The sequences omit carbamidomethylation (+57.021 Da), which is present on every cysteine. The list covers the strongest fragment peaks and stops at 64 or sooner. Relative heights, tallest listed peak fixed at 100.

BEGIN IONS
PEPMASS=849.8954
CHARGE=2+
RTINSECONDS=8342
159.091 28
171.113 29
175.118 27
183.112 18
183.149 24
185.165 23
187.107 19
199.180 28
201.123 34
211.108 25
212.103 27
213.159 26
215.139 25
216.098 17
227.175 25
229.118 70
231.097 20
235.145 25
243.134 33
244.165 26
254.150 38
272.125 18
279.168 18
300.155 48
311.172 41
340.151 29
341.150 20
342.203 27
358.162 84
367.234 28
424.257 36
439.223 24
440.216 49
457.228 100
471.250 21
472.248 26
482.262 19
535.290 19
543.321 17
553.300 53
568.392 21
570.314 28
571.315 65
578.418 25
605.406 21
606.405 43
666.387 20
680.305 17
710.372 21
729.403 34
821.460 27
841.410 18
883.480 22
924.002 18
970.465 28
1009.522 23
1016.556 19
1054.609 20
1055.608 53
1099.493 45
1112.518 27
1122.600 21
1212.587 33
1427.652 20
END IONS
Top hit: DGVNTLEEMVETAYK (0.85)
Theoretical neutral mass: 1697.7818 Da; Mass error: -3.3 ppm; Matched intensity: 10%; Species: Aquifex aeolicus; Residues whose order the peaks leave open: D1-V3, N4-T5, V10-E11, T12-K15
Explained peaks:
482.26,y4
710.37,y6
841.41,y7
970.47,y8
1099.49,y9
1212.59,y10
1427.65,y12
272.13,b3

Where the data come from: Sample source (organism): Aquifex aeolicus. The protease used was trypsin. Run on Q Exactive, fragmented with HCD.